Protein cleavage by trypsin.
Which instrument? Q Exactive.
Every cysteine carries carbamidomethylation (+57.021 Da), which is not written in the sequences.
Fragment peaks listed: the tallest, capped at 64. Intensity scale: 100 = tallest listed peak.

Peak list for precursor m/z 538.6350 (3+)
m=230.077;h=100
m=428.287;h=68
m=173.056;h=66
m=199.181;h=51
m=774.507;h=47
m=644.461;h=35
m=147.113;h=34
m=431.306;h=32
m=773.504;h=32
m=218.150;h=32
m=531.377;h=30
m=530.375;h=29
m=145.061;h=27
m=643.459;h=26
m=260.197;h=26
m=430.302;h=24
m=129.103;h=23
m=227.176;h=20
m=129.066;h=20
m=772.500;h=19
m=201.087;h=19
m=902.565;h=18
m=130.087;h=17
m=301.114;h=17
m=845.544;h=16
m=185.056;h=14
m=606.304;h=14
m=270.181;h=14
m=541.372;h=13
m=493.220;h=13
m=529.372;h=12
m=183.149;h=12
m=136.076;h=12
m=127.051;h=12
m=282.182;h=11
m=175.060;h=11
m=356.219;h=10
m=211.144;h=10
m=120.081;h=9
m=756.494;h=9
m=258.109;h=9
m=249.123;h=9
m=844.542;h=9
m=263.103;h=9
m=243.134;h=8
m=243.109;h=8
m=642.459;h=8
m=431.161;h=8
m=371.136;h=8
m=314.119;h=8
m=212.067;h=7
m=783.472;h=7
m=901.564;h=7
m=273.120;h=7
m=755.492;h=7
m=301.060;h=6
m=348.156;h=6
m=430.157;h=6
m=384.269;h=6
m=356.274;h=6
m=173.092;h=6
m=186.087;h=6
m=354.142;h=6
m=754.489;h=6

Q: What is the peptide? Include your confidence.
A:
- LIEFAEQNQIPIAK [99%]

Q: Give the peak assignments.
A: 120.081 -> imm(F); 129.103 -> y1-H2O; 130.087 -> y1-NH3; 147.113 -> y1; 199.181 -> a2; 218.150 -> y2; 227.176 -> b2; 282.182 -> internal PIA; 348.156 -> internal EFA; 356.219 -> b3; 428.287 -> y4; 541.372 -> y5; 783.472 -> y7

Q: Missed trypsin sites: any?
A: None present.

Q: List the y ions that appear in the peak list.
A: y1, y2, y4, y5 and y7.

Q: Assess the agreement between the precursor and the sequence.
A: By calculation the m/z is 538.6348, which means an error of +0.4 ppm.

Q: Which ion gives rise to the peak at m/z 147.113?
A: Assignment for m/z 147.113: y1, i.e. the last residue (K), charge 1+.